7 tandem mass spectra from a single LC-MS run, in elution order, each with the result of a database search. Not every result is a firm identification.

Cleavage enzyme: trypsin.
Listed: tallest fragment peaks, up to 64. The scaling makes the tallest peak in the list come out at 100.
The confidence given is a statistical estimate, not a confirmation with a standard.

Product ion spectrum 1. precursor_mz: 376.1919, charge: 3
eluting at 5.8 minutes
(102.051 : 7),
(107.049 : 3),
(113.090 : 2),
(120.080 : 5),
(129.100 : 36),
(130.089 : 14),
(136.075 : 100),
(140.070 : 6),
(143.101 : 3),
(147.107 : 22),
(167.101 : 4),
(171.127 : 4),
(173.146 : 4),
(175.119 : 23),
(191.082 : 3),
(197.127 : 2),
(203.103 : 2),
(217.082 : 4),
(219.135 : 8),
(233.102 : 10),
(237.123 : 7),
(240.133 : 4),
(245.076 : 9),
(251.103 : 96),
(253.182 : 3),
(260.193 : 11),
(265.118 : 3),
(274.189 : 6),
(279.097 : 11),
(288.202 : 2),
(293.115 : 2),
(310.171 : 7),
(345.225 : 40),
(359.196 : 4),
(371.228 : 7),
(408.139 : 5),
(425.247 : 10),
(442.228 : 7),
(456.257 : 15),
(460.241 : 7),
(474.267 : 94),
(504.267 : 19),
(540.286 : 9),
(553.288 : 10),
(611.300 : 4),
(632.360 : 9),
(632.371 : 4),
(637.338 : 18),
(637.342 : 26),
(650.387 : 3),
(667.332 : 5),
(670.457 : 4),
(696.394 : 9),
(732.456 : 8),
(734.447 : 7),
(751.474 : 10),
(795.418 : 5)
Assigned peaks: y1-NH3 (130.089), immonium Y (136.075), b2-H2O (240.133), y2 (260.193), b3 (359.196), y3-H2O (371.228), internal-YDE (408.139), b4-H2O (442.228), b4 (460.241), y4 (504.267), y5 (667.332)
Rank 1: KETTYDEIK
Probability: 70%

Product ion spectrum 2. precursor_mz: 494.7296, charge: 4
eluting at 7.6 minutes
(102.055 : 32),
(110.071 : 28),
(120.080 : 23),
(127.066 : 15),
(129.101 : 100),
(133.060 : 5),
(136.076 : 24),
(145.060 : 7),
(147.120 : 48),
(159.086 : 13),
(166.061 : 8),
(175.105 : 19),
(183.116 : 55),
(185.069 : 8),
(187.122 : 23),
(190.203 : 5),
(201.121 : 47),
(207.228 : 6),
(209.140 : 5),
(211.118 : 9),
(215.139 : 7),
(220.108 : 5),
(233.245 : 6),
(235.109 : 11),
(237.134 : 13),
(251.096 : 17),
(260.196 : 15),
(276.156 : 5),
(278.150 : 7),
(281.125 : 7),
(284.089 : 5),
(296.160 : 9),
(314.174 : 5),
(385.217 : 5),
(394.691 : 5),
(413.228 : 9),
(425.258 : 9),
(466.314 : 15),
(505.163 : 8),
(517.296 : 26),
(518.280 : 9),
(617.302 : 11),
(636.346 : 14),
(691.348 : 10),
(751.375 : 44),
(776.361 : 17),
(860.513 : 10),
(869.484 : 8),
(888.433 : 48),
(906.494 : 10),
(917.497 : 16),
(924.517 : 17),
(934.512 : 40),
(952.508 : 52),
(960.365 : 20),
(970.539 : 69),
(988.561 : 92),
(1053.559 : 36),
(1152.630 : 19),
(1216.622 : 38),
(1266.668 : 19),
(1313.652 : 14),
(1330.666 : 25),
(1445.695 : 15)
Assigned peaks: a1 (102.055), immonium H (110.071), immonium Y (136.076), a2 (201.121), y3 (425.258), y8-H2O++ (518.280), y7-CH4SO (860.513), y7 (924.517), y8 (1053.559), y9-CH4SO (1152.630), y9 (1216.622), y10-CH4SO (1266.668), y10 (1330.666), y11 (1445.695)
Rank 1: EVEGDDNYERPVM(+15.99)IHR picked at isotope +1
Probability: 35%

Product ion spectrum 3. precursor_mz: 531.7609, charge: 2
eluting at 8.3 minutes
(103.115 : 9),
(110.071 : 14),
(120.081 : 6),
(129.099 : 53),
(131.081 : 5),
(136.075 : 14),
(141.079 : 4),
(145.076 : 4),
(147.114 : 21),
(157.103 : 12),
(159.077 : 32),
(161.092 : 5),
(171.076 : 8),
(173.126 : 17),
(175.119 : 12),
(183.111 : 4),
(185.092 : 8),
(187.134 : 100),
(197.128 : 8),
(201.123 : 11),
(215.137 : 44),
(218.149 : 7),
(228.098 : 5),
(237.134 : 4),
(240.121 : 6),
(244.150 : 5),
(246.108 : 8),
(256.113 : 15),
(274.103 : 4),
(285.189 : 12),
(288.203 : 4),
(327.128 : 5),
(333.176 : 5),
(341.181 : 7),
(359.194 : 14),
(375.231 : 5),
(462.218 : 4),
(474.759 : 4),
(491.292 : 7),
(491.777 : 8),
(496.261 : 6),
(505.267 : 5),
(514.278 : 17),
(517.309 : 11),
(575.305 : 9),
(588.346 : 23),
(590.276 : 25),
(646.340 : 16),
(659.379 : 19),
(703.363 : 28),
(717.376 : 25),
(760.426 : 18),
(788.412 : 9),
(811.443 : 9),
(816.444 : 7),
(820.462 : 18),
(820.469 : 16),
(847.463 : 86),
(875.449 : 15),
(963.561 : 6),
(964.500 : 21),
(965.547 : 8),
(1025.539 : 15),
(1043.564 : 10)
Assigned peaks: y1 (147.114), a2 (159.077), y2-NH3 (201.123), y2 (218.149), a3 (246.108), b3 (274.103), b4-H2O (327.128), y3 (333.176), y7++ (359.194), y4 (462.218), y5 (575.305), y6 (646.340), y7 (717.376), y8 (788.412), y9 (875.449)
Rank 1: DASAAALEDAK picked at isotope +1
Probability: 99%
Calculated mass: 1060.5037 Da; Matched intensity: 20%; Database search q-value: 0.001

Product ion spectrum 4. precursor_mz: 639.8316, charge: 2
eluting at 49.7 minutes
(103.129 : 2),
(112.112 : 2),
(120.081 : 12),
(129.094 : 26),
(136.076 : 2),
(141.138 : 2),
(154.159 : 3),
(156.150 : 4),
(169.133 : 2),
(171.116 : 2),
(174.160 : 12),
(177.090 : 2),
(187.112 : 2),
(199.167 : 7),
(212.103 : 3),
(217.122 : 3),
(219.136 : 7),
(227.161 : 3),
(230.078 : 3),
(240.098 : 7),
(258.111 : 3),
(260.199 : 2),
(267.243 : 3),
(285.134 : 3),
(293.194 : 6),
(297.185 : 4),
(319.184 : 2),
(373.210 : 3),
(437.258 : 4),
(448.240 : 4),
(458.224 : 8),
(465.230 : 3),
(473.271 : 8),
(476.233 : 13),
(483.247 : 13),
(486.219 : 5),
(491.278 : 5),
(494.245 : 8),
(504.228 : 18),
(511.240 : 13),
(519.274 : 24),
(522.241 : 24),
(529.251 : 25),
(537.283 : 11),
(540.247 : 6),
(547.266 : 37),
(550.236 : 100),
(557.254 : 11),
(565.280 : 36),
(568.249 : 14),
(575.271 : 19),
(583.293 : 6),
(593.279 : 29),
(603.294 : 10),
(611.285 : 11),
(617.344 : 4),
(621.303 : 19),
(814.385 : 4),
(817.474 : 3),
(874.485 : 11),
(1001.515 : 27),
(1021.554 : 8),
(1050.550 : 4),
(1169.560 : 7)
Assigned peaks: immonium F (120.081), b2-H2O (240.098), b2 (258.111), y2 (260.199), y5 (617.344), y7 (817.474), y8 (874.485), y9 (1021.554)
Rank 1: EQFGSLDELIK
Probability: 50%

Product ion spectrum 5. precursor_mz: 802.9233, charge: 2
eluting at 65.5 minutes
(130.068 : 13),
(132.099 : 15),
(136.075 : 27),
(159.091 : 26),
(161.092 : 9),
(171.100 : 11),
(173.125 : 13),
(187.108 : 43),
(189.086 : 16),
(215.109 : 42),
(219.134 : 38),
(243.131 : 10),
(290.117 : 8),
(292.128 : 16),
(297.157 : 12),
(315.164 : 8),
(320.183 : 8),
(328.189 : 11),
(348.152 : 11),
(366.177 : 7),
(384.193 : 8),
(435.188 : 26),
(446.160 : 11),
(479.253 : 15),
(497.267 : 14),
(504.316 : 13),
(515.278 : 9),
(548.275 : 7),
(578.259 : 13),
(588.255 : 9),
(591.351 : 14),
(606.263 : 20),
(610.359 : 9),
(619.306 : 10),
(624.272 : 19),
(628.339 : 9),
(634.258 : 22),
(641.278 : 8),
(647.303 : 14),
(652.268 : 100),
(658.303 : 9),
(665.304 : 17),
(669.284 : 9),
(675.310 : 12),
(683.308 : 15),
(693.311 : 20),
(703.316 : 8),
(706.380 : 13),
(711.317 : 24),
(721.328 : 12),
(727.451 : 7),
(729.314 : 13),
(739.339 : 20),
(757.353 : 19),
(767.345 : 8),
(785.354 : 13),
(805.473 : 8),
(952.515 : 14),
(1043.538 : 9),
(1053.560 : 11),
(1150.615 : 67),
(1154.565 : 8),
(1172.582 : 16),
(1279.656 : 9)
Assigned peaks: y1 (132.099), y2 (219.134), b4-H2O (297.157), b4 (315.164), y3 (320.183), b6-H2O (497.267), b6 (515.278), b7-H2O (610.359), b11 (1043.538), b12-H2O (1154.565), b12 (1172.582)
Rank 1: IGGSLSIVSNDELTSL
Probability: 90%
Calculated mass: 1603.8305 Da; Mass error: +1.0 ppm; Matched intensity: 14%; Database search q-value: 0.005

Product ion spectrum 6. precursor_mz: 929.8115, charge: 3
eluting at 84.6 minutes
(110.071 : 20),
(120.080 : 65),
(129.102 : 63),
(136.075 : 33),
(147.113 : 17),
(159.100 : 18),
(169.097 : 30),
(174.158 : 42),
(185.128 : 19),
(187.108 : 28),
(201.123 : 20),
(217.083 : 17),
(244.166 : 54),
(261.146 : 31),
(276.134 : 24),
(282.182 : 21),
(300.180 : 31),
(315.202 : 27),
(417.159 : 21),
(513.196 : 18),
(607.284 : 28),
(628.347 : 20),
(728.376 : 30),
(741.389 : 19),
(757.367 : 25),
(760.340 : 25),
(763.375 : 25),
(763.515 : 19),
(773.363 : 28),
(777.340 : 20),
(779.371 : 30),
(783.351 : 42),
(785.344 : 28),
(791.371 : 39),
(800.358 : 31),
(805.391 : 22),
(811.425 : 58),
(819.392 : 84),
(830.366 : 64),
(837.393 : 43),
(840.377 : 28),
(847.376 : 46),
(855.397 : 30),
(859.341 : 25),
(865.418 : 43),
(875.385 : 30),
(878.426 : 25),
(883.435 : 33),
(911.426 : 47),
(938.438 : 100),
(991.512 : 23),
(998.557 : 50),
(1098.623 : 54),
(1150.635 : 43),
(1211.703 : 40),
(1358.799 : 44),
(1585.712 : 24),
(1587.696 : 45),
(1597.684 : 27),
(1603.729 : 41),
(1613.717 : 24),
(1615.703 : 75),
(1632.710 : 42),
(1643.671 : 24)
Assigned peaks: immonium F (120.080), y1-H2O (129.102), immonium Y (136.075), y1 (147.113), b2 (201.123), y2 (244.166), y3 (315.202), b8 (811.425), y10 (1150.635)
Rank 1: LSEEAPALFQFDISSGNLQFYLAPK picked at isotope +2
Probability: 70%

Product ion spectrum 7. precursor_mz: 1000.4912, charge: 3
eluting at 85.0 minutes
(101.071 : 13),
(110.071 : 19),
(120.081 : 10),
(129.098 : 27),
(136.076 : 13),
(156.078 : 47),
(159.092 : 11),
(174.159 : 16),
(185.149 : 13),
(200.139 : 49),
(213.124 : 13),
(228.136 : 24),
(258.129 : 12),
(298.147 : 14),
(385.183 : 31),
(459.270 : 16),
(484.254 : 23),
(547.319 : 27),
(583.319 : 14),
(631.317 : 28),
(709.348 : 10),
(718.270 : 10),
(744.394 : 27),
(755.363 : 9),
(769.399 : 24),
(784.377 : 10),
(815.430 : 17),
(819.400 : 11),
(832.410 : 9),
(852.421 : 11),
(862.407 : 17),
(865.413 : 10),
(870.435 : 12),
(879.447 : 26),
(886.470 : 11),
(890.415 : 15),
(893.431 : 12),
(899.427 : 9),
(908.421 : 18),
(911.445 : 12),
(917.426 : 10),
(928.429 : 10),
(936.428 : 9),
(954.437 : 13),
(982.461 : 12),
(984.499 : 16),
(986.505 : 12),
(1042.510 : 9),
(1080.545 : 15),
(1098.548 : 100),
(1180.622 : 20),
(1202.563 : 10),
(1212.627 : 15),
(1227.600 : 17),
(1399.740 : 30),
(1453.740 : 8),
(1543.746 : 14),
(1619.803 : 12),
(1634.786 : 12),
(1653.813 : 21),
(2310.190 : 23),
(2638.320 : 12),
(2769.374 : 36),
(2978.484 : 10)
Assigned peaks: immonium Q (101.071), immonium F (120.081), y5 (459.270), y7 (631.317), y8 (744.394), y9 (815.430), b8 (832.410), y10 (886.470), b9-H2O (928.429), b10-NH3 (1042.510), y12-H2O (1080.545), y12 (1098.548), y13 (1227.600)
Rank 1: SAIDQLGFNLEDVLEQEPDAALGN(+0.98)GGLGR
Probability: 90%
Calculated mass: 2998.4520 Da; Mass error: -0.1 ppm; Matched intensity: 25%; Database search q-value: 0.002